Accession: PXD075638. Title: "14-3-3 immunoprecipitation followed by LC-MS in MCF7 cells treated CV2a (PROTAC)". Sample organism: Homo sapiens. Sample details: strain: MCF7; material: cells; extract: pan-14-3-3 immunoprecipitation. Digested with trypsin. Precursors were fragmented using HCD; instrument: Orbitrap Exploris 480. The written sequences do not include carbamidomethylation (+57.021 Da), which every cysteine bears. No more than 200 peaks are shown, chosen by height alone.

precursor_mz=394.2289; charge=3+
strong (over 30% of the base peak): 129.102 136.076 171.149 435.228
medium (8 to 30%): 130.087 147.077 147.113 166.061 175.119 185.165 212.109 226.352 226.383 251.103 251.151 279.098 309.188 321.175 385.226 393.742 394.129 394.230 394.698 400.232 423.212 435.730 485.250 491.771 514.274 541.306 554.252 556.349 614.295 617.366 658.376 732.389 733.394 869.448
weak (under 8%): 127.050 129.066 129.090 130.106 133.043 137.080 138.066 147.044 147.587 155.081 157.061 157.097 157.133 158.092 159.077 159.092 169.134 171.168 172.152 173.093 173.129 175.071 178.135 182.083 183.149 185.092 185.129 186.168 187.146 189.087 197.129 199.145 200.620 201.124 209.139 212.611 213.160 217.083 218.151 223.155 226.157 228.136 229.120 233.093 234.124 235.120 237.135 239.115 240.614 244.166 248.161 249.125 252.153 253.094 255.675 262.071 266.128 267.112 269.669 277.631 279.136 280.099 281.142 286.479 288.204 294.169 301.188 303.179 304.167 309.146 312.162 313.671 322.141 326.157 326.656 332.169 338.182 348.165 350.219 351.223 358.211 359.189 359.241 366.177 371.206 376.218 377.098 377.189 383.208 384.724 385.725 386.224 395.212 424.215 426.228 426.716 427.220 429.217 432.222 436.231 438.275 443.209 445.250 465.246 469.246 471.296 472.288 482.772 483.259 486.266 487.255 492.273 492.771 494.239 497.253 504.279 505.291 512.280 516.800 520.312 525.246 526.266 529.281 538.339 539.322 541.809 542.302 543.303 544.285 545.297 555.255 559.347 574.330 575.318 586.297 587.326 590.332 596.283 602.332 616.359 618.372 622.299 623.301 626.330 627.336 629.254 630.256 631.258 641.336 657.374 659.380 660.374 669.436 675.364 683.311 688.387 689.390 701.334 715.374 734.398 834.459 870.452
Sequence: VVIHDLQQTK
Conf.: 99%
Molecular formula: C52H89N15O16
Share of listed intensity explained: 34%
Bond coverage: 9 of 9
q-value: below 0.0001
Protein: SH3 and multiple ankyrin repeat domains protein 2 (SHANK2, Q9UPX8)
Peak identities: y1-H2O (129.102), y1-NH3 (130.087), y1-H2O 13C (130.106), y1 (147.113), a2 (171.149), a2 13C (172.152), b2 (199.145), y2 (248.161), y5²⁺ (309.188), internal VIH (350.219), internal VIH 13C (351.223), y3-H2O (358.211), y3-NH3 (359.189), internal IHD (366.177), y3 (376.218), precursor³⁺ (394.230), y7-H2O²⁺ (426.228), y7-NH3²⁺ (426.716), y7-NH3²⁺ 13C (427.220), y7²⁺ (435.228), y7²⁺ 13C (435.730), y7²⁺ 13C2 (436.231), internal VIHD (465.246), y8-H2O²⁺ (482.772), y8-NH3²⁺ (483.259), y4-H2O (486.266), y4-NH3 (487.255), y8²⁺ (491.771), y8²⁺ 13C (492.273), y8²⁺ 13C2 (492.771), internal HDLQ (494.239), y4 (504.279), y9²⁺ (541.306), y9²⁺ 13C (541.809), y5 (617.366), y5 13C (618.372), y6 (732.389), y6 13C (733.394), y6 13C2 (734.398), y7 (869.448), y7 13C (870.452)